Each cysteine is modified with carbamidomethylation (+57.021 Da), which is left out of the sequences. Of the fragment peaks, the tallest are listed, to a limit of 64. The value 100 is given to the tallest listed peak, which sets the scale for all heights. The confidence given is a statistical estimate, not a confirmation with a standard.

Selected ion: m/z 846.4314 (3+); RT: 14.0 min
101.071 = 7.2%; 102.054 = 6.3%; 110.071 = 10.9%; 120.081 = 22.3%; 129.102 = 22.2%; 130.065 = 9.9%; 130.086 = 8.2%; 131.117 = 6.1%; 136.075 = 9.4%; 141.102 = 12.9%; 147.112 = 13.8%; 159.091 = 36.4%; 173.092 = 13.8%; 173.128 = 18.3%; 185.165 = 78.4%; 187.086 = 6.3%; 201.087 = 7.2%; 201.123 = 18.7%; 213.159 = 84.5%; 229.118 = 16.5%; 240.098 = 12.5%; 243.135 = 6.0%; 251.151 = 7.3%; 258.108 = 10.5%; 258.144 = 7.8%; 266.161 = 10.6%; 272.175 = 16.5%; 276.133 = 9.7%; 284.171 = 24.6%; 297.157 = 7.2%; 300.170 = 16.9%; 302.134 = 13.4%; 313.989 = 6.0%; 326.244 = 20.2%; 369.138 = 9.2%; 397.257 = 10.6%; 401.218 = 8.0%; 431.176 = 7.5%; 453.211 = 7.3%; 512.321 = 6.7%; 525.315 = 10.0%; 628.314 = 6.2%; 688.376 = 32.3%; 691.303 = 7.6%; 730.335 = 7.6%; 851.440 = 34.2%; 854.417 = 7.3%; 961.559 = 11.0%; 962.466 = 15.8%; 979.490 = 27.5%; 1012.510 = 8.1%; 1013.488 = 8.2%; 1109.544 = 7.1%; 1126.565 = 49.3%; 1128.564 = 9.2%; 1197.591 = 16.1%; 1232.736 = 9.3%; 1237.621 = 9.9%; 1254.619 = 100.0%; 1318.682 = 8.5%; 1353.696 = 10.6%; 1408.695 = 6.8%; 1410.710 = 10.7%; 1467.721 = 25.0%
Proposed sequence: LVLWTAEEQGGVGAFQYYQLHK [confident]
Modifications: none
Elemental formula: C119H173N29O33
Monoisotopic mass: 2536.2751 Da
Mass error: -1.1 ppm
Explained intensity: 80%
Bonds covered: 16 of 21
Order not fixed by the main ion series: L1-V2, T5-Q9
Annotation: imm Q = 101.071 | imm E = 102.054 | imm H = 110.071 | imm F = 120.081 | y1-18 = 129.102 | y1-17 = 130.086 | imm Y = 136.075 | y1 = 147.112 | imm W = 159.091 | internal TA = 173.092 | a2 = 185.165 | internal AE = 201.087 | b2 = 213.159 | internal EQ-18 = 240.098 | internal LH = 251.151 | internal EQ = 258.108 | y2-18 = 266.161 | internal LW-28 = 272.175 | internal FQ = 276.133 | y2 = 284.171 | internal LW = 300.170 | internal TAE = 302.134 | b3 = 326.244 | y3 = 397.257 | internal LWT = 401.218 | internal TAEE = 431.176 | b4 = 512.321 | y4 = 525.315 | y5 = 688.376 | y6 = 851.440 | y15-17^2 = 854.417 | y7-17 = 962.466 | y7 = 979.490 | y18^2 = 1013.488 | b10-18 = 1109.544 | y8 = 1126.565 | y9 = 1197.591 | y10 = 1254.619 | y11 = 1353.696 | y12 = 1410.710 | y13 = 1467.721

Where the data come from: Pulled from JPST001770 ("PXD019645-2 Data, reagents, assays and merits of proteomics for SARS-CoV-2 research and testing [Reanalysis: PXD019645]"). Cleavage enzyme: trypsin. Instrument: Orbitrap Fusion Lumos.